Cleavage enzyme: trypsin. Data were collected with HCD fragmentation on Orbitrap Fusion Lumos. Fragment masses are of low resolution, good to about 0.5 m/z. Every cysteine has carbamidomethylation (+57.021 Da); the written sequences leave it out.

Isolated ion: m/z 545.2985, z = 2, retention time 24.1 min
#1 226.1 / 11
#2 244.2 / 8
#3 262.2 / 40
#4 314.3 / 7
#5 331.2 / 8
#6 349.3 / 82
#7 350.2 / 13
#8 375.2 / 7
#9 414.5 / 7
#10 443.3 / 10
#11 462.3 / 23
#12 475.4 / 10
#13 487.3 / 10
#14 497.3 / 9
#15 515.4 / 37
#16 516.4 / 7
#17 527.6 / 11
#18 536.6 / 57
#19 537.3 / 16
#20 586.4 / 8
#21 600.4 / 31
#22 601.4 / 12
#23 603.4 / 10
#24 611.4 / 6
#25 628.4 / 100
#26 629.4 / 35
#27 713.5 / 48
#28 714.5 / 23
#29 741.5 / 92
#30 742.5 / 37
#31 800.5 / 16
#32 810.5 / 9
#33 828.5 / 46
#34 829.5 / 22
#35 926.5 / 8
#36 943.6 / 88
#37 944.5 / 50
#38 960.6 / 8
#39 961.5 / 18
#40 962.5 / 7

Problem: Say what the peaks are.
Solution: y2 (262.2), y3 (349.3), y4 (462.3), b4 (414.5), b5 (515.4), b6 (628.4), b7 (741.5), b8 (828.5), b9 (943.6), y2-H2O (244.2), y3-H2O (331.2), b5-H2O (497.3), b6-NH3 (611.4), b8-H2O (810.5), b9-NH3 (926.5), precursor-H2O++ (536.6), y3 13C (350.2), b5 13C (516.4), b6 13C (629.4), b7 13C (742.5), b8 13C (829.5), b9 13C (944.5)

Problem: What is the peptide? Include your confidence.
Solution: RGEATIISDK
Reliability: near certain